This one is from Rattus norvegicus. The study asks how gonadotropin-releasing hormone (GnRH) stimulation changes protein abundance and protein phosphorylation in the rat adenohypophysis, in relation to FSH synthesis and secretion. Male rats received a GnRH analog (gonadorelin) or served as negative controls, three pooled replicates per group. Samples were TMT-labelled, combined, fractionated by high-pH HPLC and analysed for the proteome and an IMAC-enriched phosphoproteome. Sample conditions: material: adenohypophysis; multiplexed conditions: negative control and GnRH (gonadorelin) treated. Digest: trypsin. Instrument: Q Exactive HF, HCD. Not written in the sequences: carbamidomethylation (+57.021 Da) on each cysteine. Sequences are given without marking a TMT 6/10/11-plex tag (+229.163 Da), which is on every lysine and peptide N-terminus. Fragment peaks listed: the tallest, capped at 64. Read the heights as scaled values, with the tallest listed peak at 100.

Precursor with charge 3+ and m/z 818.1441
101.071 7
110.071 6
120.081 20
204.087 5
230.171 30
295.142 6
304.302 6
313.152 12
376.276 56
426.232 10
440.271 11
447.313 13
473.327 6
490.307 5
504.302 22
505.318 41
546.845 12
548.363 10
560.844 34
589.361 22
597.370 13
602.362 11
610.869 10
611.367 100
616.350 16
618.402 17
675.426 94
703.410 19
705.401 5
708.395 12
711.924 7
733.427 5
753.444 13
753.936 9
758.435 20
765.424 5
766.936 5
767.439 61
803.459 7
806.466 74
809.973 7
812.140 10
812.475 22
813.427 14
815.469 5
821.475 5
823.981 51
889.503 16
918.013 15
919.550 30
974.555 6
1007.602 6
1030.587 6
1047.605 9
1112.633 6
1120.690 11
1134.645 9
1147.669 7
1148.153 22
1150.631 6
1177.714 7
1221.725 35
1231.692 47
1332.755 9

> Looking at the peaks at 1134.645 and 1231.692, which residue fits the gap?
The spacing of 97.047 matches proline (P), whose residue mass is 97.053.

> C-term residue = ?
Lysine (K)

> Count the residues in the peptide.
Length: 15 residues.

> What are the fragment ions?
y1 at 376.276, y2 at 505.318, y3 at 618.402, y4 at 675.426, y5 at 806.466, y6 at 919.550, y7 at 1047.605, y8 at 1134.645, y9 at 1231.692, y9 2+ at 616.350, b3 2+ at 440.271, b4 at 1007.602, b4 2+ at 504.302, b5 2+ at 560.844, b6 at 1221.725, b6 2+ at 611.367, b8 2+ at 703.410, b9 2+ at 767.439, b10 2+ at 823.981, b11 2+ at 889.503, b12 2+ at 918.013, b13 2+ at 974.555, b6-H2O 2+ at 602.362, b9-H2O 2+ at 758.435, b10-NH3 2+ at 815.469, precursor-H2O 3+ at 812.140, precursor-NH3 3+ at 812.475, internal PSQ-H2O at 295.142, internal PSQ at 313.152, immonium Q at 101.071, intact tag at 230.171

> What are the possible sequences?
YKEQLTPSQLMGLEK
Probability: 99%
Other contenders: -

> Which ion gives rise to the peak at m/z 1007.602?
mz=1007.602; ion=b4; description=the first 4 residues (YKEQ), charge 1+